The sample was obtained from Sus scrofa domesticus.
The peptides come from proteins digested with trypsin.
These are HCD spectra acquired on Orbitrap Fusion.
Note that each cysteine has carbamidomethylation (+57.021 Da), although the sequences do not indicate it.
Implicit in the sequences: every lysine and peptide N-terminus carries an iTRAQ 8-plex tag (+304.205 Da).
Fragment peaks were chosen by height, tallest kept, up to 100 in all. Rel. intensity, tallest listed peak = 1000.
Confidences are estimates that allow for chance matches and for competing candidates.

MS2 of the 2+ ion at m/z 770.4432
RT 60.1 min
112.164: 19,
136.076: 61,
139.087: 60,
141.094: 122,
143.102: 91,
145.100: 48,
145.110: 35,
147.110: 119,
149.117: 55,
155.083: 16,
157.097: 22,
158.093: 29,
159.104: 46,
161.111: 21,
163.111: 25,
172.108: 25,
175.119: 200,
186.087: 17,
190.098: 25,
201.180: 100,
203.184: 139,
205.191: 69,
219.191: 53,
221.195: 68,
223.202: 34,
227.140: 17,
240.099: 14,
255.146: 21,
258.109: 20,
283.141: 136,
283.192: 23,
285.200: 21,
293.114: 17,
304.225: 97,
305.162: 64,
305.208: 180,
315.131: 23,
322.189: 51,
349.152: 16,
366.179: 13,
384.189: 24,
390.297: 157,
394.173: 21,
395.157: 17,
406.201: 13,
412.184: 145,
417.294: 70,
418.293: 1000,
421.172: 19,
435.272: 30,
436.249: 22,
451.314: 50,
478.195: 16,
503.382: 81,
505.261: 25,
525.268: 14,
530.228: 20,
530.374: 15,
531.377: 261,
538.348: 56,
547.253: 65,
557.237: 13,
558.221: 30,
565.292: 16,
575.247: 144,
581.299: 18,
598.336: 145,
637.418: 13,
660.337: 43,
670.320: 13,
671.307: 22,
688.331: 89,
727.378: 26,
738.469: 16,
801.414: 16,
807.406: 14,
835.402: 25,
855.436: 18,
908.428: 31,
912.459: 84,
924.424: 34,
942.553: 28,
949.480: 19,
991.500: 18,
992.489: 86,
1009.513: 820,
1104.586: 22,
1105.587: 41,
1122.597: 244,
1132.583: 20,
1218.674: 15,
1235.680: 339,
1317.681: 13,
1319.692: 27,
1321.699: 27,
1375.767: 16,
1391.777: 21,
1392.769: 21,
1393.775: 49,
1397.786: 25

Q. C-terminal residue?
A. Arginine, symbol R.

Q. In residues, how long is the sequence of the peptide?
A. The peptide is 10 residues long.

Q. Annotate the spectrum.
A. 175.119 -> y1+; 322.189 -> y2+; 435.272 -> y3+; 598.336 -> y4+; 727.378 -> y5+; 855.436 -> y6+; 912.459 -> y7+; 1009.513 -> y8+; 505.261 -> y8++; 1122.597 -> y9+; 531.377 -> b2+; 942.553 -> b6+; 158.093 -> y1-NH3+; 305.162 -> y2-NH3+; 991.500 -> y8-H2O+; 992.489 -> y8-NH3+; 1104.586 -> y9-H2O+; 503.382 -> a2+; 155.083 -> PG internal; 186.087 -> GQ internal; 240.099 -> QE-H2O internal; 258.109 -> QE internal; 283.141 -> PGQ internal; 293.114 -> EY internal; 315.131 -> GQE internal; 406.201 -> EYI internal; 412.184 -> PGQE internal; 421.172 -> QEY internal; 478.195 -> GQEY internal; 575.247 -> PGQEY internal; 688.331 -> PGQEYI internal; 136.076 -> Imm-Y

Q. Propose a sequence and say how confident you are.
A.
1) LIPGQEYIFR - 0.99

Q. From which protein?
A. Titin (A0A480SN35), residues 13831 to 13840 (shared; other genes: 19).

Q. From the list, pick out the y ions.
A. y1, y2, y3, y4, y5, y6, y7, y8 and y9.